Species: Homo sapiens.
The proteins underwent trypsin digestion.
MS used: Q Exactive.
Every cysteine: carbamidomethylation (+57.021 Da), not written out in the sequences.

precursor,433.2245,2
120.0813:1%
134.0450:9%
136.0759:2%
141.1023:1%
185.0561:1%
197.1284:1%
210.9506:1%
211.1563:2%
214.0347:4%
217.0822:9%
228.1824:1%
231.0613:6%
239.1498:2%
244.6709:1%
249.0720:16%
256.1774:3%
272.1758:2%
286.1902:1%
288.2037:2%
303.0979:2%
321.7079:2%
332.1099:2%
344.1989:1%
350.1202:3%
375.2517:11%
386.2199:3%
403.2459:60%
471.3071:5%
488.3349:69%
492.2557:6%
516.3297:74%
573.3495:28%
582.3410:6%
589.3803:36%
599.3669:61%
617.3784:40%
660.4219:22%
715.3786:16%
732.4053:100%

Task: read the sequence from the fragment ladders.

A neutral mass of 864.434 Da follows from the precursor at m/z 433.2245 with charge 2+.

We read the y series from the C-terminus, starting from water plus a proton (19.018):
y1 134.0450: +115.0272 = D
y2 249.0720: +115.0270 = D
y3 350.1202: +101.0482 = T
Last y ion to MH+: 515.32 = a gap, not read here

The b series is read from the N-terminus and starts from a proton (1.007):
b2 256.1774: +255.1701 = a gap consistent with R + V
b3 403.2459: +147.0685 = F
b4 516.3297: +113.0838 = L/I
b5 617.3784: +101.0487 = T
b6 732.4053: +115.0269 = D
From the end of the b ladder to the whole peptide (MH+, less water): 115.03 = D

That gives (255.1701 Da)FLTDD; these steps do not settle the rest. L is written for L/I.

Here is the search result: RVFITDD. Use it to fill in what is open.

255.1701 = RV (calculated 255.170)
The peptide's calculated mass is 864.434 Da.

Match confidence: high, 98%
Peak identities:
- 120.0813: imm. F
- 134.0450: y1
- 217.0822: TD internal
- 228.1824: a2
- 231.0613: y2-H2O
- 239.1498: b2-NH3
- 249.0720: y2
- 256.1774: b2
- 332.1099: y3-H2O
- 350.1202: y3
- 375.2517: a3
- 386.2199: b3-NH3
- 403.2459: b3
- 488.3349: a4
- 516.3297: b4
- 589.3803: a5
- 599.3669: b5-H2O
- 617.3784: b5
- 715.3786: b6-NH3
- 732.4053: b6